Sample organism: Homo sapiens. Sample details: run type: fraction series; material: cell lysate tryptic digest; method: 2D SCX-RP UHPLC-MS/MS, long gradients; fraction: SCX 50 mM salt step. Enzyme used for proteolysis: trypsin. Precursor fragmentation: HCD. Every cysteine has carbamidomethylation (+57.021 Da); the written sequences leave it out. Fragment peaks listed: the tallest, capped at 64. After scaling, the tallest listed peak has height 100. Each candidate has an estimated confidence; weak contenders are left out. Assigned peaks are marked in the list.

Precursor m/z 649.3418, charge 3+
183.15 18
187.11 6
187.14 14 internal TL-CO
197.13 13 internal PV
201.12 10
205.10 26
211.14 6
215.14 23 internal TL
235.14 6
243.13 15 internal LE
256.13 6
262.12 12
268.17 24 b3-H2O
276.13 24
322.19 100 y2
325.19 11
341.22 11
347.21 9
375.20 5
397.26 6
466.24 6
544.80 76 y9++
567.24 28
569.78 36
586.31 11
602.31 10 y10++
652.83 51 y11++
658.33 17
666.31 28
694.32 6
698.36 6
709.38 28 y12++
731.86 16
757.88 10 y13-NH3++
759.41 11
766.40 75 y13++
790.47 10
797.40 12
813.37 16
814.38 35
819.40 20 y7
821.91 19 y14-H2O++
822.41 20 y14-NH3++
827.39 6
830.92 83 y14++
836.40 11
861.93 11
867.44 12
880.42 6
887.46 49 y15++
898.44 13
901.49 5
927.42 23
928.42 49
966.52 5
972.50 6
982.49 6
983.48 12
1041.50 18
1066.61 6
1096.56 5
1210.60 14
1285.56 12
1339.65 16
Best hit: ATLENITN[+0.9840]LRPVGEDFR
Estimated probability: 99%
Modified residues: deamidation on N8 | Monoisotopic mass: 1944.9905 Da | Error: +6.7 ppm | Explained intensity: 50% | Backbone bonds with an ion: 9 of 16 | Species: Homo sapiens | Observed mass: 1945.004 Da | Order not fixed by the main ion series: A1-T2, L9-R10, P11-D15, F16-R17